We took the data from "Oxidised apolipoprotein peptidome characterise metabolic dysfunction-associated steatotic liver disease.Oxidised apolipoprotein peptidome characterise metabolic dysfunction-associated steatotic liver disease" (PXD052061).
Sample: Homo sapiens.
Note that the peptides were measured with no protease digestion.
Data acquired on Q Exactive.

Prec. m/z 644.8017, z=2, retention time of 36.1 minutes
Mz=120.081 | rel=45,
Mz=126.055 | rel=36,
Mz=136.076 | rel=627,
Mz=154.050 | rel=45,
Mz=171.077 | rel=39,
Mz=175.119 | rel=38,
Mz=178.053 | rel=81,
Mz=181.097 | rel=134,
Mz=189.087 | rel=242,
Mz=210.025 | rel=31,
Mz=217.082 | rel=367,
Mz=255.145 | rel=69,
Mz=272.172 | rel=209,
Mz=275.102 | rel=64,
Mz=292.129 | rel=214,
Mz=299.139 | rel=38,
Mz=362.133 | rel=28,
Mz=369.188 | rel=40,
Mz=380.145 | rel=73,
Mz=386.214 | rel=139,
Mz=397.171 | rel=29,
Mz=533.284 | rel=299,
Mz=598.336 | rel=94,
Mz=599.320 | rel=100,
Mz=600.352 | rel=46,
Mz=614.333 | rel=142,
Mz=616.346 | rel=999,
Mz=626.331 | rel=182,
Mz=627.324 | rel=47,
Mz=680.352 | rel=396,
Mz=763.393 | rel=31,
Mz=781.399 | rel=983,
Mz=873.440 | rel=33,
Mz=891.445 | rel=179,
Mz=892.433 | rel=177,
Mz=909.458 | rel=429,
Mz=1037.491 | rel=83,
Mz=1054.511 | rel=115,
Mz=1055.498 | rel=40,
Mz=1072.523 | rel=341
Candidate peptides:
  SEYQTFFNPR, high
Monoisotopic mass: 1287.5884 Da
Precursor error: +0.3 ppm
Explained intensity: 70%
Bond coverage: 8 of 9
Protein's organism: Homo sapiens
Measured neutral mass: 1287.589 Da
Order not fixed by the main ion series: S1-E2
Peak assignments:
Mz=120.081 | rel=45 | label=Imm-F,
Mz=126.055 | rel=36 | label=?,
Mz=136.076 | rel=627 | label=Imm-Y,
Mz=154.050 | rel=45 | label=?,
Mz=171.077 | rel=39 | label=?,
Mz=175.119 | rel=38 | label=y1+,
Mz=178.053 | rel=81 | label=?,
Mz=181.097 | rel=134 | label=?,
Mz=189.087 | rel=242 | label=a2+,
Mz=210.025 | rel=31 | label=?,
Mz=217.082 | rel=367 | label=b2+,
Mz=255.145 | rel=69 | label=y2-NH3+,
Mz=272.172 | rel=209 | label=y2+,
Mz=275.102 | rel=64 | label=?,
Mz=292.129 | rel=214 | label=internal YQ,
Mz=299.139 | rel=38 | label=?,
Mz=362.133 | rel=28 | label=b3-H2O+,
Mz=369.188 | rel=40 | label=y3-NH3+,
Mz=380.145 | rel=73 | label=b3+,
Mz=386.214 | rel=139 | label=y3+,
Mz=397.171 | rel=29 | label=?,
Mz=533.284 | rel=299 | label=y4+,
Mz=598.336 | rel=94 | label=?,
Mz=599.320 | rel=100 | label=?,
Mz=600.352 | rel=46 | label=?,
Mz=614.333 | rel=142 | label=?,
Mz=616.346 | rel=999 | label=?,
Mz=626.331 | rel=182 | label=?,
Mz=627.324 | rel=47 | label=?,
Mz=680.352 | rel=396 | label=y5+,
Mz=763.393 | rel=31 | label=y6-H2O+,
Mz=781.399 | rel=983 | label=y6+,
Mz=873.440 | rel=33 | label=?,
Mz=891.445 | rel=179 | label=y7-H2O+,
Mz=892.433 | rel=177 | label=y7-NH3+,
Mz=909.458 | rel=429 | label=y7+,
Mz=1037.491 | rel=83 | label=?,
Mz=1054.511 | rel=115 | label=y8-H2O+,
Mz=1055.498 | rel=40 | label=y8-NH3+,
Mz=1072.523 | rel=341 | label=y8+